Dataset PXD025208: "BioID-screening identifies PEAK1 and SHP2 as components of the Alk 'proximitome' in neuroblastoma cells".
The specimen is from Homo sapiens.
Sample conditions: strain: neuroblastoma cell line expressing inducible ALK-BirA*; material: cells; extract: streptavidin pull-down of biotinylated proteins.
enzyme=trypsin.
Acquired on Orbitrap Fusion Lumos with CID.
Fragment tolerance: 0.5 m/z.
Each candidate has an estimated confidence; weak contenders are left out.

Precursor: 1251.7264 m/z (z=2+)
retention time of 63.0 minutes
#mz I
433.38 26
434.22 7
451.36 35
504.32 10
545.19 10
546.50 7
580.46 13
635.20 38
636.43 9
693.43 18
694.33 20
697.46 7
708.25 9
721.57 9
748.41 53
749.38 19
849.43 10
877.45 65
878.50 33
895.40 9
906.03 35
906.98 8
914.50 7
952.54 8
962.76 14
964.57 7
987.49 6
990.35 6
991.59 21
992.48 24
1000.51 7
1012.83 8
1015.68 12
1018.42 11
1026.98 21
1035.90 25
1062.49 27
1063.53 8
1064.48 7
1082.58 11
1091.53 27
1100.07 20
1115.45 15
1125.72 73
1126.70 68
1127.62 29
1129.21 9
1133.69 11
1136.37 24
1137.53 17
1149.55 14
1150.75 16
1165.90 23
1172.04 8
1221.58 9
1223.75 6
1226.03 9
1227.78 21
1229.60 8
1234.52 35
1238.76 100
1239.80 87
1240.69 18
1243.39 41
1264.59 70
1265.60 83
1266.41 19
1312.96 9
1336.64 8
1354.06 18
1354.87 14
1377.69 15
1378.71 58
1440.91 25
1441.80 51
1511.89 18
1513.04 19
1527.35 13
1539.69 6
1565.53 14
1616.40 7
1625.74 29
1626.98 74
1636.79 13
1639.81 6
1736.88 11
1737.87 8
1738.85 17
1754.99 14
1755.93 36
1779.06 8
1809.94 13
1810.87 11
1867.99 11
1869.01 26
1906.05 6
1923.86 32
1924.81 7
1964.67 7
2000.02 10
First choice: [TMTpro]-QAMLENASDIK[TMTpro]LEK[TMTpro]
Reliability: high
Modified residues: a TMTpro tag on the N-terminus, a TMTpro tag on K11 and a TMTpro tag on K14 | Monoisotopic mass: 2501.4345 Da | Precursor mass error: +1.5 ppm | Explained intensity: 40% | Backbone bonds with an ion: 12 of 13 | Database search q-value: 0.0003 | Organism: Homo sapiens | Residues the ladder does not order: Q1-A2
Interpreted peaks:
mz,ion
433.38,b1 or y1-H2O
451.36,y1
504.32,b2
580.46,y2
635.20,b3
693.43,y3
748.41,b4
749.38,b4 M+1
849.43,a5
877.45,b5
878.50,b5 M+1
991.59,b6
1000.51,y12²⁺
1062.49,b7
1063.53,b7 M+1
1125.72,y4
1149.55,b8
1238.76,y5
1239.80,y5 M+1
1264.59,b9
1377.69,b10
1440.91,y7
1511.89,y8
1513.04,y8 M+1
1754.99,y10
1809.94,b11
1810.87,b11 M+1
1867.99,y11
1906.05,b12-NH3